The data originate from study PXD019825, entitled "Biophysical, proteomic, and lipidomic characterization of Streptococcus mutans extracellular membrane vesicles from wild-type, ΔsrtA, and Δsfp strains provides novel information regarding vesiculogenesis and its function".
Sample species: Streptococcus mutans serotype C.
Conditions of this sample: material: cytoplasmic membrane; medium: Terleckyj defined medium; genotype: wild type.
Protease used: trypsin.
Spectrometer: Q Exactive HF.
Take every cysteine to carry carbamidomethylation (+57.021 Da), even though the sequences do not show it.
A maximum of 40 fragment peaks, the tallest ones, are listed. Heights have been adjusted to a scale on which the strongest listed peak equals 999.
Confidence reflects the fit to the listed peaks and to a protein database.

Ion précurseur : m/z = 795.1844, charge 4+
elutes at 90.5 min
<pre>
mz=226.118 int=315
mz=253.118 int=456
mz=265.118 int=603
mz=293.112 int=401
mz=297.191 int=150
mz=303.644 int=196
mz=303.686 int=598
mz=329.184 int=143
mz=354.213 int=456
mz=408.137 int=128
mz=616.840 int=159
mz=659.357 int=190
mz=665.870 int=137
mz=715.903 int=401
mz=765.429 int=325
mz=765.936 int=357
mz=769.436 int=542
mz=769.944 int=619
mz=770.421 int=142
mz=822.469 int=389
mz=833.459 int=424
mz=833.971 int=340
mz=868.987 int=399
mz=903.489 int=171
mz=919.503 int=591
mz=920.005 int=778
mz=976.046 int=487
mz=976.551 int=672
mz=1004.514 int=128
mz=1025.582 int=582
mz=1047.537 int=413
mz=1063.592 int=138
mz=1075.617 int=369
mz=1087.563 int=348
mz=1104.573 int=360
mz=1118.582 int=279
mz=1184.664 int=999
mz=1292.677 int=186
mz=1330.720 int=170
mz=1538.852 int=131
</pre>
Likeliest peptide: AKPATAKGTYITNLVLTTTQGPGIKVDANSF (confidence 0.60); anything else (confidence 0.40)
Peaks accounted for:
- y2, 253.12
- y10, 1047.54
- y11, 1104.57
- b3, 297.19
- b13(2+), 659.36
- b14(2+), 715.90
- b15(2+), 765.43
- y11-NH3, 1087.56
- b8-H2O(2+), 354.21
- ITN internal, 329.18
- b15(2+)+i, 765.94